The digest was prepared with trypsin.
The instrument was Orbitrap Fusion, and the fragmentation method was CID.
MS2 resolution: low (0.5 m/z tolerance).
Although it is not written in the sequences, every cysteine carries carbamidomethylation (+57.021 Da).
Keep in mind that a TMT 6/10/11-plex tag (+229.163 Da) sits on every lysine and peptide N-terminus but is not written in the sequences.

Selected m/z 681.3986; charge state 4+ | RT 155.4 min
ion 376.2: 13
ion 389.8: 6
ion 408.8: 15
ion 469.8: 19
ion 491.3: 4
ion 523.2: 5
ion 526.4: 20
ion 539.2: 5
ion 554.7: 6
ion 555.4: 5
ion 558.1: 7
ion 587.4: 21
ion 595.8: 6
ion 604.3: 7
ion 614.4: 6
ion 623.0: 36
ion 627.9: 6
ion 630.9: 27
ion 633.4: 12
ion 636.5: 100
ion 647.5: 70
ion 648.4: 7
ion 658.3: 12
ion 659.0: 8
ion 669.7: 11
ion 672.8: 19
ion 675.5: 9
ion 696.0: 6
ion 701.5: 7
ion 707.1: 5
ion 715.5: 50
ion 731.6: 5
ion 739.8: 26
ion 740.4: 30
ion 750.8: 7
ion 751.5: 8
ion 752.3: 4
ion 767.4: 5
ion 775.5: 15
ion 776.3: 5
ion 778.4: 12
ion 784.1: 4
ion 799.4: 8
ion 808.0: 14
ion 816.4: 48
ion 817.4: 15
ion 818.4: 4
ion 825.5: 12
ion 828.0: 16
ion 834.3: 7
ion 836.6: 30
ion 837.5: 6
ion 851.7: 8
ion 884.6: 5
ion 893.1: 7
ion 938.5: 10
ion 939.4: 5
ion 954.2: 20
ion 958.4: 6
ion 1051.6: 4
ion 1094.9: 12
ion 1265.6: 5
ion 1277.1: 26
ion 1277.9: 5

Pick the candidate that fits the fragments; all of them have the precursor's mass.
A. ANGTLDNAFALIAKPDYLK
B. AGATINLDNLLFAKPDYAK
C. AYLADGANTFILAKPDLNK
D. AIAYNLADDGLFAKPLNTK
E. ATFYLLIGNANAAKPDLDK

ATFYLLIGNANAAKPDLDK, option E. b and y ions that find a matching peak: 5 for A, 3 for B, 4 for C, 4 for D and 21 for E.

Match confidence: 99%
Peak annotations: 376.2: y1, 491.3: y2, 604.3: y3, 816.4: y5, 408.8: y5++, 623.0: y7++, 658.3: y8++, 715.5: y9++, 808.0: y11++, 836.6: y12++, 893.1: y13++, 633.4: y14+++, 825.5: b5, 938.5: b6, 469.8: b6++, 1051.6: b7, 526.4: b7++, 647.5: b10++, 739.8: b12++, 775.5: b13++, 954.2: b14++, 587.4: y6++ or y3-NH3, 817.4: y5 isotope, 939.4: b6 isotope